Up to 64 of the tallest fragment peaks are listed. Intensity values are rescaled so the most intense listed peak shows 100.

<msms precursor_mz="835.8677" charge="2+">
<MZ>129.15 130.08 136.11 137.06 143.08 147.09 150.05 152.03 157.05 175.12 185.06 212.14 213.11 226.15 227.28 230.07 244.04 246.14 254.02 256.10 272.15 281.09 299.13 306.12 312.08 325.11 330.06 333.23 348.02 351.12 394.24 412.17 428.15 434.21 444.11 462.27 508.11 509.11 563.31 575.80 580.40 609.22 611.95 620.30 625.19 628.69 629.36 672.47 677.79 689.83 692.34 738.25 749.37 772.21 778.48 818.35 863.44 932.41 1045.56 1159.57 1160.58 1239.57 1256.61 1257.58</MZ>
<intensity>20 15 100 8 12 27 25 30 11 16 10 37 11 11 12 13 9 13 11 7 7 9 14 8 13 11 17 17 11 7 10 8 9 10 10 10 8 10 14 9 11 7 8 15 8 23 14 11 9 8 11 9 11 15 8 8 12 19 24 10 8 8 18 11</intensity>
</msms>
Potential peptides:
1) AASSPNLS(+79.97)NGETESVK 0.99
Formula: C64H108N19O31P
From protein: Mitogen-activated protein kinase kinase kinase kinase 4 (Map4k4, P97820)
Position in protein: 792-807
Peak identities:
* 212.14 = b3-18
* 147.09 = y1
* 1045.56 = y10-98
* 129.15 = y1-18
* 932.41 = y9-98
* 1256.61 = y12-98
* 333.23 = y3
* 299.13 = b4-18
* 563.31 = y5
* 246.14 = y2
* 230.07 = b3
* 863.44 = y8
* 143.08 = b2
* 749.37 = y7
* 1257.58 = y11
* 580.40 = y11-98^2+
* 692.34 = y6
* 672.47 = y13-98^2+
* 1159.57 = y11-98
* 462.27 = y4
* 677.79 = y12^2+
* 1239.57 = y11-18
* 1160.58 = y11-98 M+1

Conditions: Taxon: Mus musculus. Instrument | Orbitrap Fusion Lumos. The fragment scans are low resolution (about ±0.5 m/z).